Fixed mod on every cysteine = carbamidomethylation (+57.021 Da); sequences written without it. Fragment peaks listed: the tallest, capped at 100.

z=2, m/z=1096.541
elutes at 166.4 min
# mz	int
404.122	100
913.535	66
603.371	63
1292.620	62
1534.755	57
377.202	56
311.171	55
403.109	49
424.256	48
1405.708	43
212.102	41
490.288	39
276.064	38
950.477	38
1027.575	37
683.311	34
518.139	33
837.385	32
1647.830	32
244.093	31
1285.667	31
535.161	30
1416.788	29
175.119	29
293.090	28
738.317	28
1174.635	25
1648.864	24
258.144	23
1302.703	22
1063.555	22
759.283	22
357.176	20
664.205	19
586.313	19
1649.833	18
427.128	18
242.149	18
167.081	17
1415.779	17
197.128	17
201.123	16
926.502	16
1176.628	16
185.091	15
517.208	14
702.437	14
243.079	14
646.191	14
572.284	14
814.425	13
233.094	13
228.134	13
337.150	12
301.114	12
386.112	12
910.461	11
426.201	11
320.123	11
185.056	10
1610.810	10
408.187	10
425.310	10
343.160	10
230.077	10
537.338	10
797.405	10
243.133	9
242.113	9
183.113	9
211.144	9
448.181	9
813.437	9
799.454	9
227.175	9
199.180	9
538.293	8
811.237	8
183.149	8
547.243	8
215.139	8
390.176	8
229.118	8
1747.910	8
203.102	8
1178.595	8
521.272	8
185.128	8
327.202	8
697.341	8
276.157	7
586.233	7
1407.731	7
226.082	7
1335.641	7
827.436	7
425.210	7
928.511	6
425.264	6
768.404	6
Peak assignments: {"276.16": "y2", "377.20": "y3", "490.29": "y4", "603.37": "y5", "702.44": "y6", "913.54": "y8", "1027.58": "y9", "1174.64": "y10", "1302.70": "y11", "1415.78": "y12", "664.21": "b5", "258.14": "y2-H2O", "799.45": "y7-NH3", "1285.67": "y11-NH3", "243.08": "b2-H2O", "403.11": "b3-H2O", "518.14": "b4-H2O", "646.19": "b5-H2O", "759.28": "b6-H2O", "233.09": "a2", "311.17": "PNV internal", "327.20": "NVL internal", "357.18": "DQI internal", "390.18": "QFN internal", "404.12": "CDQ internal", "424.26": "PNVL internal", "517.21": "CDQI internal", "535.16": "MCDQ internal", "537.34": "PNVLI internal", "1416.79": "y12 M+1"}
Leading candidate: EMCDQIIQFNPNVLITEK
Probability: 99%
Competing matches: none
Molecular formula: C95H154N24O31S2; Bonds covered: 11 of 17; Protein match: T-complex protein 1 subunit gamma (A0A3Q0KEY1); Species: Schistosoma mansoni; Neutral mass: 2191.067 Da

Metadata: Taxon: Schistosoma mansoni. Enzyme used for proteolysis: trypsin.